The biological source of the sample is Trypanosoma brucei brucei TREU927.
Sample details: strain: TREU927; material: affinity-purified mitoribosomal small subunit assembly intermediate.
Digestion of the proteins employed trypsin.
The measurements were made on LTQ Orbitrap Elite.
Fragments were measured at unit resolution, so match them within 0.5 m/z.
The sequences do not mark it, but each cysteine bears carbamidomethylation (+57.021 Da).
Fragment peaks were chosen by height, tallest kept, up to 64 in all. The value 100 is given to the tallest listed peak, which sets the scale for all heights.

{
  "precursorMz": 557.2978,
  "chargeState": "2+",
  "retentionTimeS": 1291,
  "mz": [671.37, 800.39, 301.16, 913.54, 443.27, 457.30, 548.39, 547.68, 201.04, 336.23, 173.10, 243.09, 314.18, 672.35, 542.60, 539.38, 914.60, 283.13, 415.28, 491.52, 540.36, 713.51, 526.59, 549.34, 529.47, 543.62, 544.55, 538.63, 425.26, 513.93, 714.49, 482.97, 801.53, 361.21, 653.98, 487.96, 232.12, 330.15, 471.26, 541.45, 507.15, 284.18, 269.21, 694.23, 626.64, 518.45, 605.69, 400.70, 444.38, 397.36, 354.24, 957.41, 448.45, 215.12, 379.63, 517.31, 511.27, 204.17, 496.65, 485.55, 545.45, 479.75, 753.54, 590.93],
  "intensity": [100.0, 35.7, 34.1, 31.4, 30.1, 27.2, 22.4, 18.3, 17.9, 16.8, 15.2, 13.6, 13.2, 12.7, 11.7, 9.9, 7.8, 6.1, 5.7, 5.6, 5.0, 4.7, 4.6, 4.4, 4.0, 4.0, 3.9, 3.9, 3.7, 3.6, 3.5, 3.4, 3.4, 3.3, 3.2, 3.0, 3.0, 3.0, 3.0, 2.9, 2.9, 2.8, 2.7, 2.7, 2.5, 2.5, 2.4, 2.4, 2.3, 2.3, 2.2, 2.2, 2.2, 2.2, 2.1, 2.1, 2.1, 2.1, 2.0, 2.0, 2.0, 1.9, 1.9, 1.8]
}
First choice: SILEPNVEGR, 99%
Mods: none
Share of listed intensity explained: 64%
Bonds covered: 6 of 9
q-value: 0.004
Taxon: Trypanosoma brucei
Measured neutral mass: 1112.581 Da
Order not fixed by the main ion series: S1-I2, N6-V7, G9-R10
Peaks accounted for: {"a2": 173.10, "b2": 201.04, "y2-NH3": 215.12, "y2": 232.12, "b3": 314.18, "y6^2": 336.23, "y3": 361.21, "y7^2": 400.70, "a4": 415.28, "b4-H2O": 425.26, "b4": 443.27, "b4 13C": 444.38, "y8^2": 457.30, "b5": 540.36, "precursor-H2O^2": 548.39, "y6": 671.37, "y6 13C": 672.35, "y7": 800.39, "y7 13C": 801.53, "y8": 913.54, "y8 13C": 914.60}